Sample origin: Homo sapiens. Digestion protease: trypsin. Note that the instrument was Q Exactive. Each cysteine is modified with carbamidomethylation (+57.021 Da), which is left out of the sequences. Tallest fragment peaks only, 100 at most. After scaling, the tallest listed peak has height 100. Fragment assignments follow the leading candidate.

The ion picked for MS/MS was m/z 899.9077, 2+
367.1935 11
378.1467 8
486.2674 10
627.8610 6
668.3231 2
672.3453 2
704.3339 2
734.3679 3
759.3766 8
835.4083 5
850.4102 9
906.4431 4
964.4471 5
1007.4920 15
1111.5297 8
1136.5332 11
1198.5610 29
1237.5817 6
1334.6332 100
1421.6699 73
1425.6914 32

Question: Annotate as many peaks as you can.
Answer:
m/z 486.2674: y4
m/z 672.3453: y5
m/z 759.3766: y6
m/z 906.4431: y7
m/z 1007.4920: y8
m/z 1136.5332: y9
m/z 1237.5817: y10
m/z 1334.6332: y11
m/z 1421.6699: y12
m/z 367.1935: b4-H3PO4

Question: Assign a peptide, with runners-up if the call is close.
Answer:
1. S[Phospho]PLSPTETFSWPDVR	98%

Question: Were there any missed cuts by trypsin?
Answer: No site was missed.

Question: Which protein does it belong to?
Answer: Pleckstrin homology domain-containing family G member 3 (PLEKHG3, A1L390), residues 1037 to 1051.

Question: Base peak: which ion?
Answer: m/z 1334.6332 is assigned as y11, that is, the last 11 residues (PTETFSWPDVR), charge 1+.